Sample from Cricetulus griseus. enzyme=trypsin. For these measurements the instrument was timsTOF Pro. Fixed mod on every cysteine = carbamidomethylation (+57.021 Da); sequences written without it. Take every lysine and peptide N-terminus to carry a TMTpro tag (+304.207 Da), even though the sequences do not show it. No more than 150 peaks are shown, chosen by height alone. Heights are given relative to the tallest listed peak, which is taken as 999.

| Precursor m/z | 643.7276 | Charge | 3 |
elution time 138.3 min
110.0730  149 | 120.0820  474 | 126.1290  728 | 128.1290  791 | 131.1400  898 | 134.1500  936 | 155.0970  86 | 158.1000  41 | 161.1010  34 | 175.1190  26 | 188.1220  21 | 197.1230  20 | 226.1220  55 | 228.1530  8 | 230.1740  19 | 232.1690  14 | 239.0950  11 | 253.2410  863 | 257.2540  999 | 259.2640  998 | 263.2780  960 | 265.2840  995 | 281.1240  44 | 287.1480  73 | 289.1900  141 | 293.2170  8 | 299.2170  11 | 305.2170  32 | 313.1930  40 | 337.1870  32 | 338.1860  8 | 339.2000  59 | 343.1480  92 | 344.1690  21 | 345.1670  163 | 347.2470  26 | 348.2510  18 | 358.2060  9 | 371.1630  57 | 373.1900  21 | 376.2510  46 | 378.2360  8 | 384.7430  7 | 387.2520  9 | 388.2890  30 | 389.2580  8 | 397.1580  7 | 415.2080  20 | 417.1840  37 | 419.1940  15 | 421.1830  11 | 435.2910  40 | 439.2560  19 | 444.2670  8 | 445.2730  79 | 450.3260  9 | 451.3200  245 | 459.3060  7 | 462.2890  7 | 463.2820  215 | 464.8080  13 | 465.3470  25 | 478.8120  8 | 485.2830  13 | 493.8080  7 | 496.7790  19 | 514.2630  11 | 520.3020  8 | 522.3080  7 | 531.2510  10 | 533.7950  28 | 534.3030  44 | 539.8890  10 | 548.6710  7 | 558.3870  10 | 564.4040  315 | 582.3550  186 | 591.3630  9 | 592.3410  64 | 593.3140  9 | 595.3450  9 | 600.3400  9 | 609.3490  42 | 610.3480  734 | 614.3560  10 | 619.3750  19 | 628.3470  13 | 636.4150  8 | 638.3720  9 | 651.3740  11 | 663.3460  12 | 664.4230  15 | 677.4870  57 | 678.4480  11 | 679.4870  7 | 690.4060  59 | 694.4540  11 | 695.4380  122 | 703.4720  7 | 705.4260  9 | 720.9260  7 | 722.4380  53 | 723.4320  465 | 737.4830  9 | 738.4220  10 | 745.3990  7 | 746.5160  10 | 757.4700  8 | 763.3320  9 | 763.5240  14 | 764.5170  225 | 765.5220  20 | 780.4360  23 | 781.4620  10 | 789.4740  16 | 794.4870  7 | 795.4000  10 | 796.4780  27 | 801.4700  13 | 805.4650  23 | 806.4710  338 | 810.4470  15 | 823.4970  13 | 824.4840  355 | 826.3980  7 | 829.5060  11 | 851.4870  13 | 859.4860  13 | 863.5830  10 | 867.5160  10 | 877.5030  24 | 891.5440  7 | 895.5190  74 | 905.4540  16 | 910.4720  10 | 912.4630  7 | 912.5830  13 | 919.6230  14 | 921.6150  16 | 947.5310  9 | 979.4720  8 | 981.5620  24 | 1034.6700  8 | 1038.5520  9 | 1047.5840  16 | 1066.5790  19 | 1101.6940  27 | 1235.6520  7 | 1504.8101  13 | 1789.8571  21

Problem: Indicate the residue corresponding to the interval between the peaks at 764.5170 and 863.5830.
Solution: The two peaks differ by 99.0660; this matches valine (V), residue mass 99.0684.

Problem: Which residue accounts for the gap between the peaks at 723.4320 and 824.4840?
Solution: The residue matching the gap of 101.0520 is threonine (T), residue mass 101.0477.

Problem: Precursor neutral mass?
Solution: 1928.161 Da. Working: subtract the proton mass 1.00728 from the m/z, then multiply by 3.

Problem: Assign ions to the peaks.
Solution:
451.32 y1
564.40 y2
677.49 y3
764.52 y4
863.58 y5
376.25 b1
463.28 b2
610.35 b3
723.43 b4
824.48 b5
895.52 b6
1066.58 b8
746.52 y4-H2O
445.27 b2-H2O
592.34 b3-H2O
705.43 b4-H2O
806.47 b5-H2O
877.50 b6-H2O
1235.65 b10-NH3
435.29 a2
582.36 a3
695.44 a4
120.08 F immonium
126.13 tag reporter
128.13 tag reporter
131.14 tag reporter
134.15 tag reporter
765.52 y4 isotope

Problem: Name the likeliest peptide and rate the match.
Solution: ASFITANGVSLLK - confident, 99%

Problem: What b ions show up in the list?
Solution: b1, b2, b3, b4, b5, b6 and b8.

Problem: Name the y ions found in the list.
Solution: y1, y2, y3, y4 and y5.